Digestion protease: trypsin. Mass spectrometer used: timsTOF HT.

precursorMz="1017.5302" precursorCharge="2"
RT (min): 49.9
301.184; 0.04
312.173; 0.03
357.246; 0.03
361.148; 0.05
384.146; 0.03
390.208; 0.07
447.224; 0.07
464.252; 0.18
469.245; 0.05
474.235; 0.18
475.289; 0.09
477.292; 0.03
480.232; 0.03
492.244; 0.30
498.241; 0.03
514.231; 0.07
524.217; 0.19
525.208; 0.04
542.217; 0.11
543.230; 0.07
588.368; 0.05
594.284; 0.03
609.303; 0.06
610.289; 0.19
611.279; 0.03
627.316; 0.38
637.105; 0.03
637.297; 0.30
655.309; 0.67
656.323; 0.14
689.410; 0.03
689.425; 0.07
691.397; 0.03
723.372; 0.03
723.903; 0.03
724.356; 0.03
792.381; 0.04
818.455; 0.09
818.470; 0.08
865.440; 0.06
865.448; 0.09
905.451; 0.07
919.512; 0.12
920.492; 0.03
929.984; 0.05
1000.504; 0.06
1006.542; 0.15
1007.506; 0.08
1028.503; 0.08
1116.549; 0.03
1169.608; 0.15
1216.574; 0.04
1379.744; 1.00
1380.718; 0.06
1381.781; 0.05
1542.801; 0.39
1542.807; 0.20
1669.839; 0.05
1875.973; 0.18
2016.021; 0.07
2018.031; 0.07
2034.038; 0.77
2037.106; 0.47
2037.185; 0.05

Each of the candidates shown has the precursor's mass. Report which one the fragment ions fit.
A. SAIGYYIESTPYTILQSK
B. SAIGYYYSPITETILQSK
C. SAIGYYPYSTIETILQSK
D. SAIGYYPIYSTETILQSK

D, sequence SAIGYYPIYSTETILQSK.

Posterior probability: 99%
Labelled peaks:
- 1379.744: y12
- 2034.038: precursor
- 655.309: b6
- 627.316: a6
- 637.297: b6-H2O
- 492.244: b5
- 1542.807: y13
- 1875.973: y16
- 474.235: b5-H2O
- 464.252: a5
- 1169.608: y10
- 1006.542: y9
- 919.512: y8
- 818.455: y7
- 475.289: y4
- 865.448: b8
- 1028.503: b9
- 689.425: y6
- 929.984: y16-NH3++
- 588.368: y5
- 1216.574: b11